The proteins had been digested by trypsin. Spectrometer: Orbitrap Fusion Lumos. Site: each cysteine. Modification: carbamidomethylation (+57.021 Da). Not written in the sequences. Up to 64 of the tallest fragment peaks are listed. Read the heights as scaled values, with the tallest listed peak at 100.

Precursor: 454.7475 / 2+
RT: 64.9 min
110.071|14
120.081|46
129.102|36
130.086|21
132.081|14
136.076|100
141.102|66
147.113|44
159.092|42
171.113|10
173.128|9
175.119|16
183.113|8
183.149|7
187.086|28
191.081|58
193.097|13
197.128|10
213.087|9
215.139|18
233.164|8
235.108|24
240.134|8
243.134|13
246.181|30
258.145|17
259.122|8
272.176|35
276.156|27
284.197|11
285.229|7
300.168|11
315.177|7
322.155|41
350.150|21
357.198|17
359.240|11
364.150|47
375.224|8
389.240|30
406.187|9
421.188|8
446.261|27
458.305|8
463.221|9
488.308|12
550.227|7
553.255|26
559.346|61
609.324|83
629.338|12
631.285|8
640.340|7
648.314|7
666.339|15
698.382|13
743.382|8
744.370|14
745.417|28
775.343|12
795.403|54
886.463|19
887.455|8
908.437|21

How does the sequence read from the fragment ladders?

The precursor at m/z 454.7475, charge 2+, has a neutral mass of 907.480 Da.

y series, C-terminal residue first, counted from water plus a proton (19.018):
y1 147.113: +128.095 = K
y2 276.156: +129.043 = E
y3 389.240: +113.084 = L/I
y4 488.308: +99.068 = V
y5 559.346: +71.038 = A
y6 745.417: +186.071 = W
Delta mass, final y ion to intact peptide (MH+): 163.07 = Y

The b ladder begins at 1.007 (a proton) and is read from the N-terminus:
b2 350.150: +349.143 = tentatively W + Y, order unknown
b3 421.188: +71.038 = A

Matched to YWAVIEK, 907.480 Da calc. These steps cannot tell L from I.

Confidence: 0.99
Peak labels: imm(Y) at 136.076; y5 at 559.346; y1 at 147.113; imm(W) at 159.092; a2 at 322.155; y1-H2O at 129.102; y3 at 389.240; y6 at 745.417; y2 at 276.156; b2 at 350.150; y1-NH3 at 130.086; y2-H2O at 258.145; b6-H2O at 744.370; y4 at 488.308; int AVI at 284.197; b3 at 421.188